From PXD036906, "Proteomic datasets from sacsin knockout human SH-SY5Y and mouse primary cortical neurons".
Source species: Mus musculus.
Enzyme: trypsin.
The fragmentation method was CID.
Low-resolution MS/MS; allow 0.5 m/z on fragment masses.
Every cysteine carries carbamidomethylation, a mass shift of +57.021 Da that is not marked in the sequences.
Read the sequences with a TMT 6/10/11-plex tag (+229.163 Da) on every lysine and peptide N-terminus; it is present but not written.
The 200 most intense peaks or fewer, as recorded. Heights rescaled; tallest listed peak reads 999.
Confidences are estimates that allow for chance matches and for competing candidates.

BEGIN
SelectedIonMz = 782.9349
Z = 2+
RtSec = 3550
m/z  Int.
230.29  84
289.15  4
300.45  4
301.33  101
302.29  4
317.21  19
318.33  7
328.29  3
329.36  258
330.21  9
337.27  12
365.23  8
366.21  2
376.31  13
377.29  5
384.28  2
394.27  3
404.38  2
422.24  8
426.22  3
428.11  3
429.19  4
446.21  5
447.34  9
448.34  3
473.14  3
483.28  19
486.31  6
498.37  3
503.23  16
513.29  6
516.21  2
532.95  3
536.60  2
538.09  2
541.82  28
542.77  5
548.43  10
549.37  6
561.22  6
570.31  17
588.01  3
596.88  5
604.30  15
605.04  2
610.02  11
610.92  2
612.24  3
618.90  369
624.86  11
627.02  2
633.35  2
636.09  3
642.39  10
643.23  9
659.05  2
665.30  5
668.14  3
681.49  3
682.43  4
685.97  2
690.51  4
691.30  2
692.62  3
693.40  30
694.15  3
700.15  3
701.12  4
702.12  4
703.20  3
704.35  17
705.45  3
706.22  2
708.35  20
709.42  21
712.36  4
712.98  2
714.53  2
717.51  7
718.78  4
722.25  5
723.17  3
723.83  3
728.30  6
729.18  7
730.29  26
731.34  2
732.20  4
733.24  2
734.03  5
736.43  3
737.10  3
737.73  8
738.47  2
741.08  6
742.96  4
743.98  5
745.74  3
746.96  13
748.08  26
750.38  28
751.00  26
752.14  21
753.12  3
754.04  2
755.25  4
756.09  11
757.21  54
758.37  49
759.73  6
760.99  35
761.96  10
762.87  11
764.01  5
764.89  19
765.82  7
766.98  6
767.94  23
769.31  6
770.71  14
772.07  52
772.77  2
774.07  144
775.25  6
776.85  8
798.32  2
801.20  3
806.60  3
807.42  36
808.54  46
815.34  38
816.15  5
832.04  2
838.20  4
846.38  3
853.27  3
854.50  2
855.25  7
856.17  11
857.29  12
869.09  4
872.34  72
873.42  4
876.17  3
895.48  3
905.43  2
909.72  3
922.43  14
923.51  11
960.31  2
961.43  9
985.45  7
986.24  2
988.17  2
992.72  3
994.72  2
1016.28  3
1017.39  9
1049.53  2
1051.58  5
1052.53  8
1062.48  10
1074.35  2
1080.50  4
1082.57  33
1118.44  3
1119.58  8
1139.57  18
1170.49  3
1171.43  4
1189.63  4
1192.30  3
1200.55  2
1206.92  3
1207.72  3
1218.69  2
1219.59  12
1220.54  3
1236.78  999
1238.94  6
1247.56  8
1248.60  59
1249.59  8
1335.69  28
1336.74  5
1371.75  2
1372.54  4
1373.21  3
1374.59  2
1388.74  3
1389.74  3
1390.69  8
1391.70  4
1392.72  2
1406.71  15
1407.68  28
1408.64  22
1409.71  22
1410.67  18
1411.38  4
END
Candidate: VPGPIGPNTGPSSR
Estimated probability: 99%
Calculated mass: 1563.8572 Da; Error: -1.2 ppm; Backbone bonds with an ion: 4 of 13; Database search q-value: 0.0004; From protein: Decreased expression in renal and prostate cancer protein (Derpc, P0CG14); Protein's organism: Mus musculus; Order not shown by the fragments: P2-G3, P4-I5, P7-R14
Fragment assignments:
y8	815.34
y9	872.34
y11	1082.57
y11²⁺	541.82
y13	1236.78
y13²⁺	618.90
b1	329.36
b5	693.40
b6	750.38
a1	301.33
prec-H2O²⁺	774.07
y8 iso1	816.15
y9 iso1	873.42